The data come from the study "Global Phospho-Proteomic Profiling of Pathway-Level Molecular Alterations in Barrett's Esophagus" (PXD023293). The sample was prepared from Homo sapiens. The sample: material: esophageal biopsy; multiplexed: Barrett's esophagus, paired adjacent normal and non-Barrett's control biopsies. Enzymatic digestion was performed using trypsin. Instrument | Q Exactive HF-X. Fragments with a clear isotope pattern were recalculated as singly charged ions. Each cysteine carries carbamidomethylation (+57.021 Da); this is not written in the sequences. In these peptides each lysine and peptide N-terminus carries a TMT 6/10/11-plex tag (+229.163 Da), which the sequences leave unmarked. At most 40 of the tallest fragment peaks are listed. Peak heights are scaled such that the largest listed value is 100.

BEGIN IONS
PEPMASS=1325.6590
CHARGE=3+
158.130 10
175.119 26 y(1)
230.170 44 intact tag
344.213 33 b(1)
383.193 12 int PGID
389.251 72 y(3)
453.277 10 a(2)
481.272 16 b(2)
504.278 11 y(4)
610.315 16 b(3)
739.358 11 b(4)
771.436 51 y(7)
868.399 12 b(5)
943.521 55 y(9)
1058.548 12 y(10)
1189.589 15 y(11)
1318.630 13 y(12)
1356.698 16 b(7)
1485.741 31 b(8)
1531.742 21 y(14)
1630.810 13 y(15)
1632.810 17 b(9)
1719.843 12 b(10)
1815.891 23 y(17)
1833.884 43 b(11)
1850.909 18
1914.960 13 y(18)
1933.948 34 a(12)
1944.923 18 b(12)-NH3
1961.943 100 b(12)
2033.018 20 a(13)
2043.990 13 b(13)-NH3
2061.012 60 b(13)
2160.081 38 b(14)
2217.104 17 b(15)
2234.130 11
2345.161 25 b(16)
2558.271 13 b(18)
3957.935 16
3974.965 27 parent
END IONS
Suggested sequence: NHEEEMKEFSNQVVGQVNVEMDATPGIDLTR [0.99]
Modified residues: only the fixed ones
Chemical formula: C163[13C]8H274N44[15N]2O58S2
Calculated mass: 3973.9556 Da
Precursor error: -0.1 ppm
Backbone bonds with an ion: 25 of 30
Order not fixed by the main ion series: M6-K7, A23-T24, P25-I27, L29-T30